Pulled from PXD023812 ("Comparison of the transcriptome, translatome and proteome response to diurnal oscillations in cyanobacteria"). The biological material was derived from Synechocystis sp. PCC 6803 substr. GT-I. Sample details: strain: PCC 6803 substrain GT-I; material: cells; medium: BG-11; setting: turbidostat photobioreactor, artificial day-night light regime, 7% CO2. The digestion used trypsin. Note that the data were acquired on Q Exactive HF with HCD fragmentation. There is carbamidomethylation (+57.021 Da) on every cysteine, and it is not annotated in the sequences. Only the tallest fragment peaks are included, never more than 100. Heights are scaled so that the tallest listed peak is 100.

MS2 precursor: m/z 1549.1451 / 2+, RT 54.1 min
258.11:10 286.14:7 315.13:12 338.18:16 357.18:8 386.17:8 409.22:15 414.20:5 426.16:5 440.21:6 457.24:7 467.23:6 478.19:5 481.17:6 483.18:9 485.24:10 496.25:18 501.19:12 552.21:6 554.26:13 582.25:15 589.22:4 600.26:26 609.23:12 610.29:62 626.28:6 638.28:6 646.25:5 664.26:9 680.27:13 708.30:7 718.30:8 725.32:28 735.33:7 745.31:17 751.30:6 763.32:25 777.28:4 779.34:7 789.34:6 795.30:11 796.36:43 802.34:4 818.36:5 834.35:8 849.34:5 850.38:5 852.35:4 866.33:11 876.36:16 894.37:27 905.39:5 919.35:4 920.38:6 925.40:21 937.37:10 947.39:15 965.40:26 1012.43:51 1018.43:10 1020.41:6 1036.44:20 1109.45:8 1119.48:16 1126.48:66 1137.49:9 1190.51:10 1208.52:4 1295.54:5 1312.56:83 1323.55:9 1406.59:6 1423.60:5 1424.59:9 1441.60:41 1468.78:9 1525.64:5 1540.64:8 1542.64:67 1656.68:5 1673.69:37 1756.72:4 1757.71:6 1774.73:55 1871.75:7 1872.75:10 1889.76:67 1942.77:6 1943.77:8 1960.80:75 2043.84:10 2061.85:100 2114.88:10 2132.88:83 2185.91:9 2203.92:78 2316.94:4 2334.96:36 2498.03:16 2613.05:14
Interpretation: VGEAGADYMAATADTMTEWNSEADNSAYR
Certainty: probable
Alternatives: GVEAGADYMAATADTMTEWNSEADNSAYR (unlikely)
The order of two neighbouring residues is in doubt.
Modified residues: none
Chemical formula: C128H189N35O51S2
Calculated mass: 3096.2713 Da
Precursor error: +1.4 ppm
Protein match: Ssl2245 protein (ssl2245, P73489)
Protein positions: 58-86
Taxon: Synechocystis sp.
Order not fixed by the main ion series: V1-E3, Y28-R29
Peaks accounted for for the first candidate: 258.11 -> int. GEA, 286.14 -> b_3, 315.13 -> int. GEAG, 338.18 -> y_2, 357.18 -> b_4, 409.22 -> y_3, 414.20 -> b_5, 457.24 -> a_6, 467.23 -> b_6-H2O, 481.17 -> int. ADYM, 485.24 -> b_6, 496.25 -> y_4, 582.25 -> b_7-H2O, 600.26 -> b_7, 610.29 -> y_5, 708.30 -> y_6-NH3, 725.32 -> y_6, 735.33 -> a_8, 745.31 -> b_8-H2O, 763.32 -> b_8, 796.36 -> y_7, 876.36 -> b_9-H2O, 894.37 -> b_9, 925.40 -> y_8, 947.39 -> b_10-H2O, 965.40 -> b_10, 1012.43 -> y_9, 1018.43 -> b_11-H2O, 1036.44 -> b_11, 1109.45 -> y_10-NH3, 1119.48 -> b_12-H2O, 1126.48 -> y_10, 1137.49 -> b_12, 1190.51 -> b_13-H2O, 1208.52 -> b_13, 1295.54 -> y_11-NH3, 1312.56 -> y_11, 1323.55 -> b_14, 1423.60 -> y_12-H2O, 1424.59 -> b_15, 1441.60 -> y_12, 1540.64 -> precursor-NH3^2, 1542.64 -> y_13, 1656.68 -> b_17, 1673.69 -> y_14, 1756.72 -> y_15-H2O, 1757.71 -> y_15-NH3, 1774.73 -> y_15, 1871.75 -> y_16-H2O, 1872.75 -> y_16-NH3, 1889.76 -> y_16, 1942.77 -> y_17-H2O, 1943.77 -> y_17-NH3, 1960.80 -> y_17, 2043.84 -> y_18-H2O, 2061.85 -> y_18, 2114.88 -> y_19-H2O, 2132.88 -> y_19, 2185.91 -> y_20-H2O, 2203.92 -> y_20, 2316.94 -> y_21-H2O, 2334.96 -> y_21, 2498.03 -> y_22, 2613.05 -> y_23